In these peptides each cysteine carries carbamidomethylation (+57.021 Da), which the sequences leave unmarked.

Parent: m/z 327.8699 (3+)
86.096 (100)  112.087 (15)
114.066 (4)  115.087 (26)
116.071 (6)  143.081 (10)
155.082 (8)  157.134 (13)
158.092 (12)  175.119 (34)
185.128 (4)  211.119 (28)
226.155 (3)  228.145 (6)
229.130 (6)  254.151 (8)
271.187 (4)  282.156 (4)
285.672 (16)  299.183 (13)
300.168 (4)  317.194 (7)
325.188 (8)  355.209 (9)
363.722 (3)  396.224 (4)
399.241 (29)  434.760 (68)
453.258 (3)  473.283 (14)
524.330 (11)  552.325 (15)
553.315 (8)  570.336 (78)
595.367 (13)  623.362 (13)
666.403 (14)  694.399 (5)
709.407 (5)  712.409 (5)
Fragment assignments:
y1 +R 175.119
y3 +AA 317.194
y5 +GV 473.283
y6 +P 570.336
y6++ 285.672
y7++ +R 363.722
y8++ +A 399.241
y9++ +A 434.760
b2 +LA 185.128
y1-NH3 158.092
y2-H2O 228.145
y2-NH3 229.130
y3-H2O 299.183
y3-NH3 300.168
y6-NH3 553.315
y7-NH3 709.407
y7-NH3++ 355.209
a2 157.134
internal-AA-CO 115.087
internal-AA 143.081
internal-PG 155.082
internal-PGV 254.151
internal-PGVA 325.188
internal-PGVAA 396.224
imm L/I 86.096
imm R-NH3 112.087
Plausible peptides:
1. LAARPGVAAR (near certain)
Theoretical neutral mass: 980.5879 Da | Error: -0.1 ppm | Matched intensity: 80% | Cleavages seen: 7 of 9 | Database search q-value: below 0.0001 | Organism: Toxoplasma gondii | Observed mass: 980.588 Da

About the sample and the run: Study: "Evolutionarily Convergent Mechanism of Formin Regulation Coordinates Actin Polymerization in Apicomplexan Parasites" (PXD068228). Source organism: Toxoplasma gondii ME49. Experimental condition: strain: ME49; extract: in-gel tryptic digest. Digestion enzyme: trypsin. The experiment used Orbitrap Eclipse as its mass spectrometer.